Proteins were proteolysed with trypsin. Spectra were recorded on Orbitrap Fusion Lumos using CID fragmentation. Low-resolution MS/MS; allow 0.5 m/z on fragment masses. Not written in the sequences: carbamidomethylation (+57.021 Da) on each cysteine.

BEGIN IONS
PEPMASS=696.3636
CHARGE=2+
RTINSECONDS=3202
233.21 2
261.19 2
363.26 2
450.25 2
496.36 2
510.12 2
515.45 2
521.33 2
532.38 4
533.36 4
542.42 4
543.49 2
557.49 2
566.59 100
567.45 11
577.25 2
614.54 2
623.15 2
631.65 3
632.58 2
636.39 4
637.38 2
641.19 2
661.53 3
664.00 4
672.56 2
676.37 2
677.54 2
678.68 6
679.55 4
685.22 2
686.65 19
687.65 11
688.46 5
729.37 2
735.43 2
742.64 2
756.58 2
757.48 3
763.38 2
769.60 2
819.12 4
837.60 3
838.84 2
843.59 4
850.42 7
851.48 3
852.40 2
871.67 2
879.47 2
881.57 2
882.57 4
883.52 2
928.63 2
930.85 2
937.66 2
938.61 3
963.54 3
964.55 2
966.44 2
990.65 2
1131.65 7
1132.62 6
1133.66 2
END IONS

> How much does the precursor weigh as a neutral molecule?
That works out to 1390.713 Da: (m/z − 1.00728) × 2.

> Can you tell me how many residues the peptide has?
13 residues long.

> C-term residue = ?
R, that is, arginine.

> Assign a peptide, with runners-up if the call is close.
#1 LFPAIDVDASSTR: 0.99

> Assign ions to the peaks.
m/z 363.26: y3
m/z 450.25: y4
m/z 521.33: y5
m/z 636.39: y6
m/z 735.43: y7
m/z 850.42: y8
m/z 963.54: y9
m/z 1131.65: y11
m/z 566.59: y11++
m/z 261.19: b2
m/z 542.42: b5
m/z 756.58: b7
m/z 871.67: b8
m/z 843.59: a8
m/z 543.49: b5 iso1
m/z 637.38: y6 iso1
m/z 851.48: y8 iso1
m/z 964.55: y9 iso1
m/z 1132.62: y11 iso1

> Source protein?
Transcription termination factor Rho (rho, U1FFI1), residues 598 to 610.

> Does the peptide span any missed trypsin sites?
No.

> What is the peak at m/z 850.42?
That peak, m/z 850.42, is y8: the last 8 residues (DVDASSTR), charge 1+.